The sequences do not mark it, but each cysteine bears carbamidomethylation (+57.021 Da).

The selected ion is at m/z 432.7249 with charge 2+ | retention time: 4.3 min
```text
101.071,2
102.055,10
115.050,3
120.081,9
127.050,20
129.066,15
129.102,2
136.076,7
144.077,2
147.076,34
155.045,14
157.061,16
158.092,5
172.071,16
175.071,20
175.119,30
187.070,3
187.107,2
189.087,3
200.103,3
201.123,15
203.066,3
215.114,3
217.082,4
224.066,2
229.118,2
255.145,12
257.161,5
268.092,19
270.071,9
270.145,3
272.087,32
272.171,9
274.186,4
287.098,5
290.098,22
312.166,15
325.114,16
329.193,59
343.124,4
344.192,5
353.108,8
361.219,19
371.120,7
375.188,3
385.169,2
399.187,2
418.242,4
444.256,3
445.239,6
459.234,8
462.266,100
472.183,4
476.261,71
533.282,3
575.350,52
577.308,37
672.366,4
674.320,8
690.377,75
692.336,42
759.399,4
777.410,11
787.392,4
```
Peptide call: SSDITSVR
Posterior probability: 0.50
Other contenders: SSDLTSVR (0.50)
Neutral mass: 863.435 Da
What each peak is (best match): 462.266 [y4]; 690.377 [y6]; 575.350 [y5]; 147.076 [a2]; 272.087 [b3-H2O]; 175.119 [y1]; 290.098 [b3]; 175.071 [b2]; 361.219 [y3]; 157.061 [b2-H2O]; 201.123 [int. DI-CO]; 777.410 [y7]; 445.239 [y4-NH3]; 344.192 [y3-NH3]; 257.161 [y2-NH3]; 158.092 [y1-NH3]; 274.186 [y2]; 759.399 [y7-H2O]; 672.366 [y6-H2O]; 203.066 [int. SD]; 189.087 [int. TS]; 444.256 [y4-H2O]; 229.118 [int. DI]; 385.169 [b4-H2O]; 187.107 [int. SV]

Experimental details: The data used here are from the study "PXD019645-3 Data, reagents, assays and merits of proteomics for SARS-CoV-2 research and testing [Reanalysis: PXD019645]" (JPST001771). Conditions of this sample: material: cells. Enzymatic digestion was performed using trypsin. Note that the instrument was Orbitrap Fusion Lumos.